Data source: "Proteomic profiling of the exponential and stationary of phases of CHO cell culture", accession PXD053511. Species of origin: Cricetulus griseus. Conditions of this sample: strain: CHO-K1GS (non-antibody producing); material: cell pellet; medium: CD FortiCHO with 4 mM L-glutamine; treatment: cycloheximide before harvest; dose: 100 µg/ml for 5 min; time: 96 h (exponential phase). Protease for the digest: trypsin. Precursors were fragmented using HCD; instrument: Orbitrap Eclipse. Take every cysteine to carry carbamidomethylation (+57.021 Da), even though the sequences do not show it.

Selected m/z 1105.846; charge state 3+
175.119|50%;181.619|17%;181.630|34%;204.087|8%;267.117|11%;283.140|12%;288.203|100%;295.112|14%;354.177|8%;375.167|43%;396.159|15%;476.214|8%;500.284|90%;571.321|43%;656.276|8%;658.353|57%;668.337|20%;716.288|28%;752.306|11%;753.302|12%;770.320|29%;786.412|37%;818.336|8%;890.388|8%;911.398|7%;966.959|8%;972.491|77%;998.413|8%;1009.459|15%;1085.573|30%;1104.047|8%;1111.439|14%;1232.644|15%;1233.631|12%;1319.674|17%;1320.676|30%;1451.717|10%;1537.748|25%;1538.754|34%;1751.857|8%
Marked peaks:
- 175.119: y1
- 288.203: y2
- 500.284: y4
- 571.321: y5
- 658.353: y6
- 786.412: y7
- 972.491: y8
- 1085.573: y9
- 1232.644: y10
- 1319.674: y11
- 1537.748: y13
- 295.112: b2
- 396.159: b3
- 656.276: b5
- 770.320: b6
- 1111.439: b9
- 752.306: b6-18
- 267.117: a2
- 283.140: int. PGQ
- 354.177: int. PGQA
- 375.167: int. PYN
- 476.214: int. TPYN
- 716.288: int. PYNPED
- 1538.754: y13 isotope
First choice: MYTPYNPEDPGQATNVSMSFIWQSAPDIR
Confidence in the match: 0.99
Chemical formula: C147H215N37O47S2
Calculated mass: 3314.5012 Da
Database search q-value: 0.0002